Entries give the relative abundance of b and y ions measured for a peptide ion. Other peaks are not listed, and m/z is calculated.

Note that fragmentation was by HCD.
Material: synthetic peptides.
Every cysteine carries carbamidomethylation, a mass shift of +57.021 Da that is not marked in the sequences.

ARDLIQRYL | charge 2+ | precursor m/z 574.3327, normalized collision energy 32
132.102 <0.12> "y1";
228.146 <0.21> "b2";
295.165 <0.25> "y2";
343.172 <0.42> "b3";
349.203 <0.04> "b6^2";
427.254 <1.00> "b7^2";
451.266 <0.17> "y3";
456.257 <0.17> "b4";
508.785 <0.21> "b8^2";
538.814 <0.12> "y8^2";
569.341 <0.58> "b5";
579.325 <0.42> "y4";
692.409 <0.50> "y5";
697.399 <0.33> "b6";
805.493 <0.62> "y6";
920.520 <0.79> "y7"

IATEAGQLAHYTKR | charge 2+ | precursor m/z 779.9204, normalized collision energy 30
175.119 <0.62> "y1";
185.128 <0.30> "b2";
286.176 <0.21> "b3";
404.262 <0.13> "y3";
567.325 <0.49> "y4";
572.815 <0.35> "y10^2";
637.336 <0.36> "y11^2";
671.336 <0.23> "b7";
687.860 <1.00> "y12^2";
704.384 <0.60> "y5";
723.378 <0.63> "y13^2";
775.421 <0.85> "y6";
888.505 <0.51> "y7";
992.516 <0.14> "b10";
1016.564 <0.18> "y8";
1073.585 <0.91> "y9";
1144.622 <0.51> "y10";
1273.665 <0.21> "y11";
1374.712 <0.19> "y12";
1384.722 <0.14> "b13"

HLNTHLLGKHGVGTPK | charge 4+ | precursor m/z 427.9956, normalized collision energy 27
147.113 <0.20> "y1";
244.166 <0.53> "y2";
251.150 <0.33> "b2";
302.154 <1.00> "b5^2";
348.195 <0.53> "y7^2";
358.696 <0.60> "b6^2";
369.561 <0.07> "y11^3";
384.553 <0.20> "b10^3";
402.235 <0.13> "y4";
403.560 <0.13> "b11^3";
415.238 <0.27> "b7^2";
436.583 <0.20> "b12^3";
440.754 <0.33> "y9^2";
466.241 <0.27> "b4";
486.944 <0.07> "y14^3";
489.272 <0.87> "b14^3";
497.296 <0.80> "y10^2";
507.796 <0.20> "b9^2";
521.623 <0.13> "b15^3";
524.639 <0.40> "y15^3";
553.838 <0.87> "y11^2";
558.325 <0.67> "y6";
603.300 <0.53> "b5";
695.383 <0.27> "y7";
733.405 <0.07> "b14^2"

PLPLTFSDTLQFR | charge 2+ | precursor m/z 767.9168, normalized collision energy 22
211.144 <0.12> "b2";
308.197 <0.01> "b3";
322.187 <0.01> "y2";
421.281 <0.03> "b4";
450.246 <0.01> "y3";
522.329 <0.03> "b5";
662.848 <1.00> "y11^2";
664.378 <0.02> "y5";
669.397 <0.02> "b6";
719.390 <0.03> "y12^2";
779.405 <0.02> "y6";
866.437 <0.05> "y7";
1013.505 <0.05> "y8";
1114.553 <0.06> "y9";
1324.690 <0.12> "y11"

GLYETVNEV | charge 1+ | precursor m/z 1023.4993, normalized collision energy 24
334.176 <0.09> "b3";
361.172 <0.14> "y3";
460.240 <0.08> "y4";
463.219 <0.15> "b4";
561.288 <0.30> "y5";
564.266 <0.42> "b5";
663.335 <0.78> "b6";
690.330 <0.15> "y6";
777.378 <0.30> "b7";
853.394 <0.18> "y7";
906.420 <1.00> "b8"

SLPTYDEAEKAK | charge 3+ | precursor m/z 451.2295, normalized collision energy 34
147.113 <0.65> "y1";
201.123 <0.89> "b2";
218.150 <0.45> "y2";
238.147 <0.02> "y4^2";
273.666 <0.13> "y5^2";
338.187 <0.05> "y6^2";
346.245 <0.56> "y3";
395.701 <0.05> "y7^2";
475.287 <0.37> "y4";
527.756 <0.45> "y9^2";
546.325 <0.45> "y5";
567.769 <0.06> "b10^2";
576.283 <1.00> "y10^2";
675.367 <0.38> "y6";
790.394 <0.79> "y7";
953.457 <0.79> "y8";
1054.505 <0.59> "y9"

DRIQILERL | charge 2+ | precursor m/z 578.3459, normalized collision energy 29
132.102 <0.01> "y1";
272.135 <0.05> "b2";
288.203 <0.10> "y2";
385.219 <0.01> "b3";
417.246 <0.02> "y3";
512.799 <0.17> "b8^2";
520.832 <1.00> "y8^2";
530.330 <0.07> "y4";
626.362 <0.06> "b5";
643.414 <0.06> "y5";
739.446 <0.05> "b6";
771.472 <0.08> "y6";
868.489 <0.10> "b7";
884.556 <0.09> "y7"

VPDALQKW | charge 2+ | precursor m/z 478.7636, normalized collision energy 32
197.128 <0.05> "b2";
205.097 <0.29> "y1";
312.155 <0.03> "b3";
333.192 <0.21> "y2";
383.193 <0.03> "b4";
429.229 <1.00> "y7^2";
461.251 <0.12> "y3";
496.277 <0.05> "b5";
574.335 <0.10> "y4";
624.335 <0.05> "b6";
645.372 <0.18> "y5";
760.399 <0.35> "y6";
857.452 <0.25> "y7"

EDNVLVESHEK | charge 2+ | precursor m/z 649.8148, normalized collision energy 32
147.113 <0.06> "y1";
245.077 <0.12> "b2";
276.155 <0.09> "y2";
359.120 <0.43> "b3";
421.224 <0.02> "y7^2";
458.188 <0.17> "b4";
470.759 <0.03> "y8^2";
500.246 <0.21> "y4";
527.780 <0.03> "y9^2";
571.272 <0.08> "b5";
629.289 <0.42> "y5";
670.341 <0.02> "b6";
728.357 <0.66> "y6";
841.441 <1.00> "y7";
940.510 <0.12> "y8";
1054.553 <0.06> "y9"